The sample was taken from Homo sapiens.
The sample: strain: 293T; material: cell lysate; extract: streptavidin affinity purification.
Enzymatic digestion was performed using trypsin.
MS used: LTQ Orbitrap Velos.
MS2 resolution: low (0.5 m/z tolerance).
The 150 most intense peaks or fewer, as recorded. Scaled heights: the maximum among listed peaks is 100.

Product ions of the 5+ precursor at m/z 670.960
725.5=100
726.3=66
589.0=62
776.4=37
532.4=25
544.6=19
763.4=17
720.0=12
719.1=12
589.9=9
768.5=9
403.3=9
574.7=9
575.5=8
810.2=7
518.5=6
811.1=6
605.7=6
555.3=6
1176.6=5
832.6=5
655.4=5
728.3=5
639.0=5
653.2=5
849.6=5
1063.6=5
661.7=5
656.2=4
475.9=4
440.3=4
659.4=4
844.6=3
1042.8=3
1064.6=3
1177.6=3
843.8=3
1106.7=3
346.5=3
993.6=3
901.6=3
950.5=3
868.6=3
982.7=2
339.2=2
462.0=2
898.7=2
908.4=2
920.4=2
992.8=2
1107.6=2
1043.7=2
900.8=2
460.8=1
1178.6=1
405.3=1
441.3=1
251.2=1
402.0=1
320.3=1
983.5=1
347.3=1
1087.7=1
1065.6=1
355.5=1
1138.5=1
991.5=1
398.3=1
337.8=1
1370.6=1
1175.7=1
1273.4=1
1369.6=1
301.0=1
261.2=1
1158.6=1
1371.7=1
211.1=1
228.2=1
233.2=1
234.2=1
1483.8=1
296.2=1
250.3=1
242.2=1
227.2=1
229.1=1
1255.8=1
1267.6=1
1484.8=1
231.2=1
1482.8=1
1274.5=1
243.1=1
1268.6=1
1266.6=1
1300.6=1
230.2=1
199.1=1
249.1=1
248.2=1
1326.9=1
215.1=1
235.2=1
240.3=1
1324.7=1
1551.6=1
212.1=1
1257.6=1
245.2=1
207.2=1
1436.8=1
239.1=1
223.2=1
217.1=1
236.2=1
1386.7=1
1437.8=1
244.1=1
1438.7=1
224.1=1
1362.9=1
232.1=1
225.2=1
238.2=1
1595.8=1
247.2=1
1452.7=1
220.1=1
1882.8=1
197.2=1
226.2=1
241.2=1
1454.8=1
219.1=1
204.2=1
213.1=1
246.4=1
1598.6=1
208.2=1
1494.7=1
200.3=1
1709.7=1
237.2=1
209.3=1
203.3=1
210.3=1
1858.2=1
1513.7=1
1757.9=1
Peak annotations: no assignments
Plausible peptides: unassigned
Precursor neutral mass: 3349.764 Da